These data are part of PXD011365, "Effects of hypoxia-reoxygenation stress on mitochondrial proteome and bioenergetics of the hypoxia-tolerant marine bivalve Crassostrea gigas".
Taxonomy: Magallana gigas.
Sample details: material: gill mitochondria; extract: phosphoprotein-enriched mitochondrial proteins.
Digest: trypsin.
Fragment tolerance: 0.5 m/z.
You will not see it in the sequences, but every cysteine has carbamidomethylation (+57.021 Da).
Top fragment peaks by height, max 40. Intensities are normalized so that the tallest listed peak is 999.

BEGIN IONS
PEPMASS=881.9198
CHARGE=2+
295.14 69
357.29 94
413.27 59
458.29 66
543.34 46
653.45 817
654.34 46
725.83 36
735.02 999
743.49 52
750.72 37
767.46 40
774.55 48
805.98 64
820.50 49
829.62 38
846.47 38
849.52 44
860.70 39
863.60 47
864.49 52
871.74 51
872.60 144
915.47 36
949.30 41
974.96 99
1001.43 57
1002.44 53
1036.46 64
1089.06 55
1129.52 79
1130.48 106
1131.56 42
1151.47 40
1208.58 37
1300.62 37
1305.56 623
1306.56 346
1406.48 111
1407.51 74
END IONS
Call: FFYPGDSESYNVPLK, 0.99
Chemical formula: C84H115N17O25; Precursor mass error: +0.0 ppm; Matched intensity: 74%; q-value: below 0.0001; Measured neutral mass: 1761.825 Da; Residues the ladder does not order: S9-V12, P13-K15
Fragment ions:
mz,ion
295.14,b2+
357.29,y3+
458.29,b3+
653.45,y12++
735.02,y13++
820.50,y7+
872.60,parent-H2O++
915.47,a8+
949.30,y8+
1036.46,y9+
1151.47,y10+
1208.58,y11+
1305.56,y12+
1306.56,y12+ 13C
1406.48,b12+
1407.51,b12+ 13C